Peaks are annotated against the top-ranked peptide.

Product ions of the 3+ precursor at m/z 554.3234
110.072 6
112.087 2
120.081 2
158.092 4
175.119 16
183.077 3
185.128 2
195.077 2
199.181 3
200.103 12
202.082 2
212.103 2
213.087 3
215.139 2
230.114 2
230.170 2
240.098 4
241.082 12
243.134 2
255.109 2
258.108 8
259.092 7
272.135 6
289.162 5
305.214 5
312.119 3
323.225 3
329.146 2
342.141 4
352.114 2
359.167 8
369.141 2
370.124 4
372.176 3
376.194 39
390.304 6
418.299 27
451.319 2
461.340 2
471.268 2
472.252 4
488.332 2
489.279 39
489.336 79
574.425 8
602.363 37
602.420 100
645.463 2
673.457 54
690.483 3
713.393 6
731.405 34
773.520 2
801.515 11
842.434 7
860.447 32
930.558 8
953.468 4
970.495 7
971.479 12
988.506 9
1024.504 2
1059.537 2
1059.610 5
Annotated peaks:
ion	m/z
y1 +R	175.119
y2 +N	289.162
y3 +S	376.194
y4 +I	489.279
y5 +L	602.363
y6 +E	731.405
y7 +E	860.447
y8 +Q	988.506
y9 +A	1059.537
b1 +(tmtpro)-L	418.299
b2 +A	489.336
b3 +L	602.420
b4 +A	673.457
b5 +Q	801.515
b6 +E	930.558
b7 +E	1059.610
y1-NH3	158.092
y2-NH3	272.135
y3-NH3	359.167
y4-H2O	471.268
y4-NH3	472.252
y6-H2O	713.393
y7-H2O	842.434
y8-H2O	970.495
y8-NH3	971.479
a1	390.304
a2	461.340
a3	574.425
a4	645.463
a5	773.520
internal AL	185.128
internal AQ	200.103
internal SN	202.082
internal EL-CO	215.139
internal QE-CO	230.114
internal QE-H2O	240.098
internal EE-H2O	241.082
internal EL	243.134
internal QE	258.108
internal EE	259.092
internal AQE	329.146
internal EEL	372.176
imm(R-NH3)	112.087
cleaved tag	305.214
Putative peptide: (tmtpro)-LALAQEELISNR
Probability correct: 99%
Formula: C66[13C]7H126N18[15N]2O23; Calculated monoisotopic mass: 1659.9480 Da; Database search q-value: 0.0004; Residues whose order the peaks leave open: none

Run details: Organism(s): Python bivittatus. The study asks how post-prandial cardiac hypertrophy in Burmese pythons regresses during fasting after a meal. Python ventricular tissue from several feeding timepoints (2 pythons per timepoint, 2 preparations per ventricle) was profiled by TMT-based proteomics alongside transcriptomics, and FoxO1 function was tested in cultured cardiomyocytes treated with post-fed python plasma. Recorded for this sample: material: heart ventricle tissue; mixed: pooled feeding timepoints (TMT multiplex). Proteolysis was carried out with trypsin. The spectra were recorded on Q Exactive HF-X. Where isotope peaks gave a fragment's charge, it was converted to its singly charged m/z.